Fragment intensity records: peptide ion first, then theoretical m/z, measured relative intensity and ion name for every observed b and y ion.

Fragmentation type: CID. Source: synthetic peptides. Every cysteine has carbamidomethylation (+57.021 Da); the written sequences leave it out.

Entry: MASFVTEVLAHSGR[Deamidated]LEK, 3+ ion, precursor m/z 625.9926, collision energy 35
203.085  90 = b2 | 290.117  30 = b3 | 414.222  10 = y7 2+ | 437.185  20 = b4 | 449.741  20 = y8 2+ | 506.283  30 = y9 2+ |
536.254  50 = b5 | 546.325  30 = y4 | 555.817  60 = y10 2+ | 593.800  20 = b11 2+ | 603.346  10 = y5 | 620.338  30 = y11 2+ |
670.862  490 = y12 2+ | 690.378  30 = y6 | 720.396  240 = y13 2+ | 793.930  330 = y14 2+ | 827.437  20 = y7 | 837.446  999 = y15 2+ |
865.412  50 = b8 | 872.965  749 = y16 2+ | 898.474  10 = y8

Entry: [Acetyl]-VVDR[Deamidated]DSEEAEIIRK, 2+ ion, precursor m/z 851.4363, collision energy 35
303.214  110 = y2 | 356.182  60 = b3 | 416.298  90 = y3 | 487.209  40 = b8 2+ | 513.267  10 = b4 | 529.382  260 = y4 |
537.793  150 = y9 2+ | 595.307  290 = y10 2+ | 628.294  40 = b5 | 643.791  40 = b11 2+ | 658.425  110 = y5 | 673.849  290 = y11 2+ |
700.333  10 = b12 2+ | 715.326  40 = b6 | 729.462  280 = y6 | 731.363  130 = y12 2+ | 778.384  40 = b13 2+ | 780.897  240 = y13 2+ |
844.368  80 = b7 | 858.504  130 = y7 | 973.411  50 = b8 | 987.547  90 = y8 | 1044.448  30 = b9 | 1074.579  559 = y9 |
1173.491  60 = b10 | 1189.606  999 = y10 | 1286.575  40 = b11 | 1346.691  10 = y11 | 1399.659  20 = b12 | 1461.718  20 = y12 |
1555.760  60 = b13

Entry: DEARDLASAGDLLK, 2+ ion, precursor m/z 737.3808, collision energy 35
245.077  20 = b2 | 260.197  60 = y2 | 373.281  180 = y3 | 429.701  30 = b8 2+ | 444.263  10 = y9 2+ | 472.215  20 = b4 |
488.308  20 = y4 | 493.731  20 = b10 2+ | 545.329  50 = y5 | 551.244  70 = b11 2+ | 587.242  100 = b5 | 607.786  50 = b12 2+ |
615.346  999 = y12 2+ | 616.366  70 = y6 | 664.328  20 = b13 2+ | 679.867  909 = y13 2+ | 700.326  90 = b6 | 703.398  120 = y7 |
771.363  130 = b7 | 774.436  100 = y8 | 858.395  90 = b8 | 887.520  110 = y9 | 929.432  100 = b9 | 986.454  80 = b10 |
1002.547  60 = y10 | 1101.481  619 = b11 | 1214.565  330 = b12 | 1327.649  360 = b13

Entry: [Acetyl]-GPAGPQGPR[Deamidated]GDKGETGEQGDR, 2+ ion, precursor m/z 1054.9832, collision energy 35
475.226  10 = y4 | 607.283  30 = b7 | 762.338  20 = y7 | 921.422  10 = y18 2+ | 948.402  30 = y9 | 1005.467  20 = y20 2+ |
1033.470  999 = b11 | 1076.497  70 = y10 | 1248.545  130 = y12 | 1934.848  10 = b20

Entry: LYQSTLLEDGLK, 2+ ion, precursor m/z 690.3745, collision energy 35
260.197  30 = y2 | 277.155  220 = b2 | 317.218  90 = y3 | 405.213  300 = b3 | 432.245  699 = y4 | 492.245  100 = b4 |
552.301  649 = y10 2+ | 561.288  709 = y5 | 593.293  180 = b5 | 633.832  160 = y11 2+ | 674.372  999 = y6 | 706.377  220 = b6 |
787.456  719 = y7 | 819.461  270 = b7 | 888.504  330 = y8 | 948.504  350 = b8 | 975.536  989 = y9 | 1063.531  60 = b9 |
1103.594  669 = y10 | 1120.552  50 = b10 | 1233.636  220 = b11 | 1266.658  10 = y11

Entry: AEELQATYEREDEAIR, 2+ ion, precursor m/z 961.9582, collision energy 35
330.130  40 = b3 | 359.240  130 = y3 | 443.214  60 = b4 | 488.283  689 = y4 | 571.272  10 = b5 | 590.783  10 = y9 2+ |
603.310  140 = y5 | 641.307  30 = y10 2+ | 642.309  30 = b6 | 676.826  60 = y11 2+ | 718.320  10 = b12 2+ | 732.352  130 = y6 |
740.855  60 = y12 2+ | 797.397  450 = y13 2+ | 861.918  839 = y14 2+ | 874.902  30 = b15 2+ | 888.453  140 = y7 | 906.420  20 = b8 |
926.440  50 = y15 2+ | 1017.496  20 = y8 | 1035.463  40 = b9 | 1191.564  50 = b10 | 1320.607  90 = b11 | 1352.644  10 = y11 |
1435.634  999 = b12 | 1564.676  200 = b13 | 1635.713  60 = b14 | 1722.829  10 = y14 | 1748.797  120 = b15

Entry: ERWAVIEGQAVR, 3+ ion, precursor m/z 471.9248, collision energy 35
143.579  10 = b2 2+ | 175.119  200 = y1 | 236.619  30 = b3 2+ | 265.656  120 = y5 2+ | 272.137  20 = b4 2+ | 274.187  280 = y2 |
286.151  30 = b2 | 321.672  270 = b5 2+ | 330.177  260 = y6 2+ | 345.224  320 = y3 | 378.214  799 = b6 2+ | 386.719  709 = y7 2+ |
436.253  120 = y8 2+ | 442.735  899 = b7 2+ | 530.305  999 = y5 | 535.275  240 = b9 2+ | 543.267  110 = b4 | 564.812  50 = y10 2+ |
570.793  310 = b10 2+ | 620.328  290 = b11 2+ | 642.336  629 = b5 | 659.347  739 = y6 | 755.420  310 = b6 | 772.431  150 = y7 |
871.500  20 = y8 | 884.462  60 = b7 | 941.484  10 = b8 | 942.537  10 = y9

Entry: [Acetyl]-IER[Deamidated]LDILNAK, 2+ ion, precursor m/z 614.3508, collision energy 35
218.150  60 = y2 | 279.684  20 = y5 2+ | 285.145  160 = b2 | 332.193  999 = y3 | 337.198  30 = y6 2+ | 442.230  180 = b3 |
445.277  599 = y4 | 472.282  80 = y8 2+ | 505.779  20 = b8 2+ | 536.803  819 = y9 2+ | 555.314  639 = b4 | 558.361  200 = y5 |
670.341  100 = b5 | 673.388  789 = y6 | 783.425  350 = b6 | 786.472  649 = y7 | 896.509  579 = b7 | 943.557  140 = y8 |
1010.552  50 = b8 | 1072.600  40 = y9 | 1081.589  110 = b9

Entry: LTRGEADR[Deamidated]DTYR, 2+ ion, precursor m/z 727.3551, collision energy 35
338.182  20 = y2 | 371.240  60 = b3 | 372.188  20 = b7 2+ | 439.230  719 = y3 | 554.257  490 = y4 | 557.304  130 = b5 |
558.768  30 = b10 2+ | 620.289  30 = y10 2+ | 628.341  30 = b6 | 640.299  10 = b11 2+ | 670.813  20 = y11 2+ | 711.342  529 = y5 |
743.368  999 = b7 | 826.369  20 = y6 | 897.406  70 = y7 | 900.453  20 = b8 | 1015.480  390 = b9 | 1083.470  70 = y9 |
1116.528  10 = b10 | 1279.591  30 = b11

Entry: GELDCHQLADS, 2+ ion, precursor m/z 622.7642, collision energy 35
187.071  50 = b2 | 221.077  120 = y2 | 292.114  80 = y3 | 300.155  90 = b3 | 356.640  10 = b6 2+ | 405.198  20 = y4 |
415.182  40 = b4 | 473.190  20 = y8 2+ | 477.211  230 = b8 2+ | 512.729  260 = b9 2+ | 529.732  250 = y9 2+ | 533.257  110 = y5 |
570.243  999 = b10 2+ | 575.213  80 = b5 | 594.253  40 = y10 2+ | 670.315  30 = y6 | 712.272  50 = b6 | 830.346  60 = y7 |
840.331  110 = b7 | 945.373  90 = y8 | 953.415  480 = b8 | 1024.452  450 = b9 | 1058.457  30 = y9 | 1139.479  20 = b10

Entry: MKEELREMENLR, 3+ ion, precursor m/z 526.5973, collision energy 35
260.143  50 = b2 | 389.185  30 = b3 | 394.210  10 = b6 2+ | 402.246  20 = y3 | 474.240  20 = y7 2+ | 518.228  30 = b4 |
531.289  50 = y4 | 595.303  170 = y9 2+ | 659.825  999 = y10 2+ | 662.329  20 = y5 | 723.872  330 = y11 2+ | 791.372  20 = y6

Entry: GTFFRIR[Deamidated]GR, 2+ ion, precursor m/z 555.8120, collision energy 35
159.076  20 = b2 | 175.119  699 = y1 | 232.140  999 = y2 | 306.145  90 = b3 | 329.709  70 = y5 2+ | 389.226  280 = y3 |
403.243  110 = y6 2+ | 440.245  40 = b7 2+ | 453.213  70 = b4 | 468.756  90 = b8 2+ | 476.777  220 = y7 2+ | 502.310  689 = y4 |
527.301  310 = y8 2+ | 609.314  529 = b5 | 722.398  350 = b6 | 805.479  30 = y6 | 879.484  400 = b7 | 936.505  549 = b8

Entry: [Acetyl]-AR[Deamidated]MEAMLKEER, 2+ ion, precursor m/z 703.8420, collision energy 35
271.140  200 = b2 | 301.634  10 = b5 2+ | 304.162  649 = y2 | 367.154  40 = b6 2+ | 402.181  100 = b3 | 403.215  50 = y6 2+ |
433.204  360 = y3 | 438.734  90 = y7 2+ | 487.744  100 = b8 2+ | 503.255  509 = y8 2+ | 531.223  140 = b4 | 552.265  120 = b9 2+ |
561.299  500 = y4 | 568.776  999 = y9 2+ | 602.260  420 = b5 | 647.318  270 = y10 2+ | 674.383  360 = y5 | 733.301  200 = b6 |
805.424  460 = y6 | 846.385  220 = b7 | 876.461  689 = y7 | 974.480  60 = b8 | 1005.503  569 = y8 | 1103.522  400 = b9 |
1136.544  490 = y9 | 1232.565  150 = b10